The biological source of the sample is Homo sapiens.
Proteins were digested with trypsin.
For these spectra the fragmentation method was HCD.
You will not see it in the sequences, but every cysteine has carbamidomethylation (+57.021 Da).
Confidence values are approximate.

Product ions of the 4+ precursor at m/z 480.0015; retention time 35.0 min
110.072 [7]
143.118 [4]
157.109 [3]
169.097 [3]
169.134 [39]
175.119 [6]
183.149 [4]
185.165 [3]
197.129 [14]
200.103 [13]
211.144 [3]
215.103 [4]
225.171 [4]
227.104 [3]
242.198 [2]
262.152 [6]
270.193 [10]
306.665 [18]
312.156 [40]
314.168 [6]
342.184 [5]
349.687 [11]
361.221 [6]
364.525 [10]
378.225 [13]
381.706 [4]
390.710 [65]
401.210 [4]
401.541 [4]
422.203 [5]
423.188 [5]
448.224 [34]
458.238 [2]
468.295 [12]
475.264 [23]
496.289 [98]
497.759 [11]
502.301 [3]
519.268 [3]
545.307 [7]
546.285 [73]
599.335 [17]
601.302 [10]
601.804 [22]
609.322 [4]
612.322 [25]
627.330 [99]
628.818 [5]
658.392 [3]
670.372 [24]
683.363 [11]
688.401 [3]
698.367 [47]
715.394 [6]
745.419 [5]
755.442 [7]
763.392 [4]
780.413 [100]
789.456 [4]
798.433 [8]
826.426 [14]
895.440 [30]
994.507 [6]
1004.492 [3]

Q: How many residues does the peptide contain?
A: 17 residues.

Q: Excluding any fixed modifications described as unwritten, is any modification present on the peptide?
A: No modifications to list.

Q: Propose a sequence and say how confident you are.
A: RLPEMAQPVDPAHNVSR
Match probability: 99%

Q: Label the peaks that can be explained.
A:
mz,ion
175.119,y1
262.152,y2
361.221,y3
475.264,y4
612.322,y5
306.665,y5++
683.363,y6
342.184,y6++
780.413,y7
390.710,y7++
895.440,y8
448.224,y8++
994.507,y9
497.759,y9++
546.285,y10++
364.525,y10+++
270.193,b2
496.289,b4
627.330,b5
314.168,b5++
698.367,b6
349.687,b6++
826.426,b7
157.109,y1-H2O
458.238,y4-NH3
763.392,y7-NH3
381.706,y7-H2O++
601.804,y11-NH3++
609.322,b5-H2O
242.198,a2
468.295,a4
599.335,a5
670.372,a6
798.433,a7
169.097,internal PA
169.134,internal PV-CO
183.149,internal LP-CO
197.129,internal PV
200.103,internal AQ
211.144,internal LP
215.103,internal VD
227.104,internal PE
312.156,internal PVD
519.268,internal PAHNV
110.072,imm(H)